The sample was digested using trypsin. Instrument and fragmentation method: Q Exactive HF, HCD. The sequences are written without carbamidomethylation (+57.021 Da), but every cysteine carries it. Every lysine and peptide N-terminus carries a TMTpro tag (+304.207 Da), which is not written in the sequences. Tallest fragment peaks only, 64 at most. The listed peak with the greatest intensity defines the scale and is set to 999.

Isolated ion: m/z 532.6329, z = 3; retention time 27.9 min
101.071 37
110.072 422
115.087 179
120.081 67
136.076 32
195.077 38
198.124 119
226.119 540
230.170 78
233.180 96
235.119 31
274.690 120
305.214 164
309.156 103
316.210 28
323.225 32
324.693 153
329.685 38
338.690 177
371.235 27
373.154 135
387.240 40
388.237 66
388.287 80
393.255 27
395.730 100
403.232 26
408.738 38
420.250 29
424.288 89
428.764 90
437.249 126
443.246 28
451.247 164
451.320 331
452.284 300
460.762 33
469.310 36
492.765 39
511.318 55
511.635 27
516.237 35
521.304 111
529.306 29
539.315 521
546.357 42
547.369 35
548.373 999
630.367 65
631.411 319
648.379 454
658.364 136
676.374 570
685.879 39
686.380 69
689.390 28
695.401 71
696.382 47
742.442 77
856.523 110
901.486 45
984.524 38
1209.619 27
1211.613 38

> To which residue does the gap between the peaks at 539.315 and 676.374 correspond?
Subtraction gives 137.059, which matches the residue mass of histidine (H) (137.059).

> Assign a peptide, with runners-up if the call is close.
FSHPQM[+15.9949]PK
Confidence: 0.99

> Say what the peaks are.
m/z 101.071: imm. Q
m/z 110.072: imm. H
m/z 120.081: imm. F
m/z 198.124: internal-PQ-CO
m/z 226.119: internal-PQ
m/z 235.119: internal-HP
m/z 274.690: y2 2+
m/z 305.214: intact tag
m/z 329.685: b3-H2O 2+
m/z 338.690: b3 2+
m/z 373.154: internal-PQM[+15.9949]
m/z 424.288: a1
m/z 428.764: y5-CH4SO 2+
m/z 451.247: b5 2+
m/z 451.320: y1
m/z 452.284: b1
m/z 460.762: y5 2+
m/z 511.318: a2
m/z 521.304: b2-H2O
m/z 539.315: b2
m/z 548.373: y2
m/z 631.411: y3-CH4SO
m/z 648.379: a3
m/z 658.364: b3-H2O
m/z 676.374: b3
m/z 856.523: y5-CH4SO
m/z 901.486: b5
m/z 984.524: b6-CH4SO

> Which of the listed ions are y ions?
y1, y2 and y5.

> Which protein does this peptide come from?
T-complex protein 1 subunit epsilon (CCT5, P48643), residues 234 to 241.